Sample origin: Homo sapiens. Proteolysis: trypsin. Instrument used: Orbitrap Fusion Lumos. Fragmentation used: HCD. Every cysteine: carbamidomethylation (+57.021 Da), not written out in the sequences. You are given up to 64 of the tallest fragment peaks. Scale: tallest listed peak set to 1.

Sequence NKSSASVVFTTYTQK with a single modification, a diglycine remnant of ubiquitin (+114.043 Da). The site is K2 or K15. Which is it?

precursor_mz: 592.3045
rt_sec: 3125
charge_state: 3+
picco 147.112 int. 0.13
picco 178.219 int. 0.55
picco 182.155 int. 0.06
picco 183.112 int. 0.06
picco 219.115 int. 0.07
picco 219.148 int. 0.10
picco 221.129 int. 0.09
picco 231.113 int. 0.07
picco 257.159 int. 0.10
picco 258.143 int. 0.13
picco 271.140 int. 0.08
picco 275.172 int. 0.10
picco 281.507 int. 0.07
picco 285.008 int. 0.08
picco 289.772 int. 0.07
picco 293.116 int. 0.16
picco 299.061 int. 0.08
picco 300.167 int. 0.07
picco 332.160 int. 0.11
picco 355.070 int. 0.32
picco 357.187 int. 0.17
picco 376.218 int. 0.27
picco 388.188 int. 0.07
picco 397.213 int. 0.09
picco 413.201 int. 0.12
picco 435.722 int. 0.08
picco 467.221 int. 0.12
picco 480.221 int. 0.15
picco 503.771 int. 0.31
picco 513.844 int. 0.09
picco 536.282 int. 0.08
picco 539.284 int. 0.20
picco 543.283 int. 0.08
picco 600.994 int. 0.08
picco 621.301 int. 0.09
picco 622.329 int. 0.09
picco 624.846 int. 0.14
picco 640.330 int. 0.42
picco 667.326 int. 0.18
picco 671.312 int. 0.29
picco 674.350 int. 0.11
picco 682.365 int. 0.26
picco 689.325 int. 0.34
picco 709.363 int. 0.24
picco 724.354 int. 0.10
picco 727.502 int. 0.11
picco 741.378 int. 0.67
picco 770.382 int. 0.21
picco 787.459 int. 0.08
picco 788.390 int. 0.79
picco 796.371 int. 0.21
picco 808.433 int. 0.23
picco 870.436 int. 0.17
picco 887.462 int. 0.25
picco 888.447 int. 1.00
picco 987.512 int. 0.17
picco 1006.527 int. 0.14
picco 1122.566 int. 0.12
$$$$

The modified residue is K2: NK[GG]SSASVVFTTYTQK. The site that agrees with y6 at 741.378, b7 at 788.390 and y7 at 888.447 is K2 and not K15.

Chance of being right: 99%
Marked peaks: y1 +K at 147.112 | y2 +Q at 275.172 | y3 +T at 376.218 | y4 +Y at 539.284 | y5 +T at 640.330 | y6 +T at 741.378 | y7 +F at 888.447 | y8 +V at 987.512 | b2 +NK[GG] at 357.187 | b6 at 689.325 | b7 +V at 788.390 | b8 +V at 887.462 | y2-H2O at 257.159 | y2-NH3 at 258.143 | y5-H2O at 622.329 | y6-NH3 at 724.354 | b6-H2O at 671.312 | b7-H2O at 770.382 | b8-NH3 at 870.436 | b8-NH3++ at 435.722